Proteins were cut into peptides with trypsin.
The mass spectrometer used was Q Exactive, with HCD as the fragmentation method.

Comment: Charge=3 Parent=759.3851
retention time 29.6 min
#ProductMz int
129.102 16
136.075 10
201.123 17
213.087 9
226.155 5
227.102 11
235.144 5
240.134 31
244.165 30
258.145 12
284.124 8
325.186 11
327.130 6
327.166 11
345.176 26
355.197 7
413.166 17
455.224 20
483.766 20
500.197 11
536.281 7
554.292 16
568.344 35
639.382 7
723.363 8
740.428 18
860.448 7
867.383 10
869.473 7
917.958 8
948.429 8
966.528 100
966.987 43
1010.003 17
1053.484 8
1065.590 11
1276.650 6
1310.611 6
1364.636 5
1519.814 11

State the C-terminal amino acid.
K, lysine.

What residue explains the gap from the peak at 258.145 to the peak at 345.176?
Measured gap 87.031 versus residue mass 87.032: a match to serine (S).

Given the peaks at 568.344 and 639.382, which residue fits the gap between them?
The spacing of 71.038 matches alanine (A), whose residue mass is 71.037.

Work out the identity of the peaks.
244.165: y2 +PK; 568.344: y5 +PVQ; 639.382: y6 +A; 740.428: y7 +T; 869.473: y8 +E; 966.528: y9 +P; 483.766: y9^2; 1065.590: y10 +V; 1519.814: y14; 860.448: y16^2 +AE; 917.958: y17^2 +D; 1010.003: y19^2 +SP; 258.145: b3 +GSI; 345.176: b4 +S; 1310.611: b13; 129.102: y1-H2O; 226.155: y2-H2O; 355.197: y3-NH3; 240.134: b3-H2O; 327.166: b4-H2O; 201.123: int. SI; 213.087: int. PD; 227.102: int. EP; 284.124: int. PDA; 325.186: int. PVQ; 327.130: int. PND; 413.166: int. PDAE; 455.224: int. PNDK; 554.292: int. PNDKV

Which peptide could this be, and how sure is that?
{"GSISPDAEPNDKVPETAPVQPK": "99%"}

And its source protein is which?
FH1/FH2 domain-containing protein 3 (FHOD3, Q2V2M9), residues 760 to 781.

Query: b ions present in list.
b3, b4 and b13.